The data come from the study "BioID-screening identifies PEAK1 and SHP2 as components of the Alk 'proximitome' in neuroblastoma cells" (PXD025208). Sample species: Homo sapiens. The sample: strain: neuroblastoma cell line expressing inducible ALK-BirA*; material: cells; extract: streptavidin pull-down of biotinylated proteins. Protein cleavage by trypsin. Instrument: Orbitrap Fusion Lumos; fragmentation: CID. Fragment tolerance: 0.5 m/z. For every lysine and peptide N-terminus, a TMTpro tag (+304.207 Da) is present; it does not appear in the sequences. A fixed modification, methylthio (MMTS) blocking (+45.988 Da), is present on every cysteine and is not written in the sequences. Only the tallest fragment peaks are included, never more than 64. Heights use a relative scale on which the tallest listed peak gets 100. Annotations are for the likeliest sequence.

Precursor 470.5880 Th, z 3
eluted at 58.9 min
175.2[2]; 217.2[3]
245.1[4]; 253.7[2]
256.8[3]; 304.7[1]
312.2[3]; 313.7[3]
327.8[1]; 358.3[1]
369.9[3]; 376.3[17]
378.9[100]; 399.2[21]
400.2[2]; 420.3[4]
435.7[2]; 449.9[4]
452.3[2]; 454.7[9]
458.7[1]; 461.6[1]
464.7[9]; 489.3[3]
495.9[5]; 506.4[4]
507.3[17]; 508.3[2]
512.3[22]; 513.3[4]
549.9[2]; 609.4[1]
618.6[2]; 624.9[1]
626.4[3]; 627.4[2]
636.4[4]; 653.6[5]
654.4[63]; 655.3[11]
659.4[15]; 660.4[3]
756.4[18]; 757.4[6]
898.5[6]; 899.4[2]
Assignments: 256.8 y4++; 312.2 y2; 369.9 y6-H2O++; 376.3 b4++; 378.9 y6++; 399.2 y3; 400.2 y3 M+1; 420.3 b1; 449.9 b5++; 464.7 prec-H2O+++; 489.3 b2-H2O; 495.9 y8++; 506.4 b6++; 507.3 b2; 508.3 b2 M+1; 512.3 y4; 513.3 y4 M+1; 618.6 b8++; 626.4 a3; 636.4 b3-H2O; 654.4 b3; 655.3 b3 M+1; 659.4 y5; 660.4 y5 M+1; 756.4 y6; 757.4 y6 M+1; 898.5 b5; 899.4 b5 M+1
Rank 1: DSFPFLSHR
Confidence: 99%
Modifications: only the fixed ones
Theoretical neutral mass: 1408.7424 Da
Mass error: -0.2 ppm
Protein: ALK tyrosine kinase receptor (ALK, Q9UM73)
Residues: 251-259
Protein's organism: Homo sapiens
Residues the ladder does not order: none